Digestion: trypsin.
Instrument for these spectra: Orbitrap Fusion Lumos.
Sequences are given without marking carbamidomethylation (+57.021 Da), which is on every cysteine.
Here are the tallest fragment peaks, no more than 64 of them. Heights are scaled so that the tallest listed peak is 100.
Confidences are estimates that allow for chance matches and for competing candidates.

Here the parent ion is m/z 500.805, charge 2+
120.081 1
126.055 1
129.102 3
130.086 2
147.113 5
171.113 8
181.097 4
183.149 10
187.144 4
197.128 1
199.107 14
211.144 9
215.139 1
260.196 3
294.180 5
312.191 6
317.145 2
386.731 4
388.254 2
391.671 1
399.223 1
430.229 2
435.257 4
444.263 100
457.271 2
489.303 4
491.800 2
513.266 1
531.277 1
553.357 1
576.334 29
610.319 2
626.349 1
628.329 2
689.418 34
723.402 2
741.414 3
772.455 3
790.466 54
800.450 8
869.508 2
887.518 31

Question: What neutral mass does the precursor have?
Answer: (m/z − 1.00728) × 2 = 999.595 Da.

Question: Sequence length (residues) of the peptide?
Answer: Residues: 9.

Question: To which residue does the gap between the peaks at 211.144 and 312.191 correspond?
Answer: Spacing 101.047 -> threonine (T), residue mass 101.048.

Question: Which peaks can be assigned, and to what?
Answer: y1-H2O+ 129.102, y1-NH3+ 130.086, y1+ 147.113, internal PT-CO 171.113, internal PT-H2O 181.097, a2+ 183.149, internal TI-CO 187.144, internal TI-H2O 197.128, internal PT 199.107, b2+ 211.144, internal TI 215.139, y2+ 260.196, b3-H2O+ 294.180, b3+ 312.191, internal STQ 317.145, y7-H2O++ 386.731, y3+ 388.254, internal PTIS 399.223, internal ISTQ 430.229, y8-H2O++ 435.257, y8++ 444.263, y4+ 489.303, parent-H2O++ 491.800, y5+ 576.334, internal PTISTQ 628.329, y6+ 689.418, b7-H2O+ 723.402, b7+ 741.414, y7-H2O+ 772.455, y7+ 790.466, y8-H2O+ 869.508, y8+ 887.518

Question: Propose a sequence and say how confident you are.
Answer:
1. IPTISTQLK | almost certain, 99%

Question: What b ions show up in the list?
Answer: b2, b3 and b7.

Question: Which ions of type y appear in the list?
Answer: y1, y2, y3, y4, y5, y6, y7 and y8.

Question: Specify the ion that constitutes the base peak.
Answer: The ion at m/z 444.263 is y8++, corresponding to the last 8 residues (PTISTQLK), charge 2+.

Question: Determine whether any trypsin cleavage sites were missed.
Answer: Zero missed sites.